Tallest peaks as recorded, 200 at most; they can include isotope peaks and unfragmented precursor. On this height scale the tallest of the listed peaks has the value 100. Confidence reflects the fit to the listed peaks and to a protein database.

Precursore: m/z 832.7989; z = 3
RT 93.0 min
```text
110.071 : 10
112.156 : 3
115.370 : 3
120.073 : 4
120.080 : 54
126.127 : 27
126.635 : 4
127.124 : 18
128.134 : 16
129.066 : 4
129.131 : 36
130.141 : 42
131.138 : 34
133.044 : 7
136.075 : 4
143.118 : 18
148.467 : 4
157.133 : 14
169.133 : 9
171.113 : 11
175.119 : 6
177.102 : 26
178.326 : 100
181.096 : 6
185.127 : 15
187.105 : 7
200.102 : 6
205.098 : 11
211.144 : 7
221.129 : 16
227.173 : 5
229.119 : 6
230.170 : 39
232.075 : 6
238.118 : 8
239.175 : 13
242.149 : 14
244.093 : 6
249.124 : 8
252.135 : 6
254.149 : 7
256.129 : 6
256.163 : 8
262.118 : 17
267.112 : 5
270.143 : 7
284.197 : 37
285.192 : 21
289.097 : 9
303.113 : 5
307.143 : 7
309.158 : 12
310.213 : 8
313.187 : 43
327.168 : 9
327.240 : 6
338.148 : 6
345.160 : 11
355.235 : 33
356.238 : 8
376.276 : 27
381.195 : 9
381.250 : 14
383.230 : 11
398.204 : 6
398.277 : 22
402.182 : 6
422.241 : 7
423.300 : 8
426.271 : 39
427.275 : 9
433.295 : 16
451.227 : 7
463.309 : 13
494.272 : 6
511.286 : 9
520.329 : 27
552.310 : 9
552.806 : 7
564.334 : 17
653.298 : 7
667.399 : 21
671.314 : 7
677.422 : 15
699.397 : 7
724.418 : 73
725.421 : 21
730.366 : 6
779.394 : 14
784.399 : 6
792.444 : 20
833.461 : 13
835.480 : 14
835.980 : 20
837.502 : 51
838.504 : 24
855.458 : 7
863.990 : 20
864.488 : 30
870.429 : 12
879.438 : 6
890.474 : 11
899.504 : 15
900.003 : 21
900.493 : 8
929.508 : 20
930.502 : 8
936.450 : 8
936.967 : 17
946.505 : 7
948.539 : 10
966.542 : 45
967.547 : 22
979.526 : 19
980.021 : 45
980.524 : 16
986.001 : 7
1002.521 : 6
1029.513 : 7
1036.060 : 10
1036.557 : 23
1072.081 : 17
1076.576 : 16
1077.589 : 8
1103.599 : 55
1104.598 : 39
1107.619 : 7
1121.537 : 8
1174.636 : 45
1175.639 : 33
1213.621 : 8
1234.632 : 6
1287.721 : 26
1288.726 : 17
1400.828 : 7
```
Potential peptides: {"GLIAAIC(cam)AGPTALLAHEIGFGSK(tmt)": "99%"}
Modified residues: carbamidomethylation on C7 and a TMT 6/10/11-plex tag on K23
Chemical formula: C110[13C]4H187N28[15N]O31S
Monoisotopic mass: 2495.3773 Da
Error: -1.0 ppm
Intensity explained: 67%
Backbone bonds with an ion: 19 of 22
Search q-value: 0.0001
Species: Homo sapiens
Precursor neutral mass: 2495.375 Da
Order not fixed by the main ion series: G1-L2, P10-A12
Interpreted peaks:
mz,ion
110.071,immonium H
120.080,immonium F
126.127,reporter
127.124,reporter
128.134,reporter
129.066,int. AG
129.131,reporter
130.141,reporter
131.138,reporter
133.044,immonium C(cam)
143.118,a2
157.133,int. IA-CO
171.113,b2
177.102,int. GF-CO
185.127,int. IA
205.098,int. GF
227.173,int. LI
230.170,tag ion
232.075,int. C(cam)A
238.118,int. GPT-H2O
252.135,int. PTA-H2O
256.129,int. GPT
256.163,int. IAA
262.118,int. GFG
270.143,int. PTA
284.197,b3
289.097,int. C(cam)AG
327.168,int. AGPT
327.240,a4
338.148,int. AHE
345.160,int. AIC(cam)
355.235,b4
356.238,b4 iso1
376.276,y1
383.230,int. PTAL
398.277,a5
402.182,int. IC(cam)AG
426.271,b5
427.275,b5 iso1
451.227,int. LAHE
463.309,y2
520.329,y3
552.310,y8^2+
667.399,y4
699.397,b7
724.418,y5
725.421,y5 iso1
835.480,y14^2+
835.980,y14^2+ iso1
837.502,y6
838.504,y6 iso1
863.990,y15^2+
864.488,y15^2+ iso1
899.504,y16^2+
900.003,y16^2+ iso1
948.539,y7-H2O
966.542,y7
967.547,y7 iso1
979.526,y17^2+
980.021,b20-H2O^2+
980.524,b20-H2O^2+ iso1
1036.060,y18^2+
1036.557,y18^2+ iso1
1103.599,y8
1104.598,y8 iso1
1174.636,y9
1175.639,y9 iso1
1287.721,y10
1288.726,y10 iso1
1400.828,y11

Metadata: Sample from Homo sapiens. Conditions of this sample: material: cultured cells. Proteins were digested with trypsin. Run on Orbitrap Fusion Lumos, fragmented with HCD.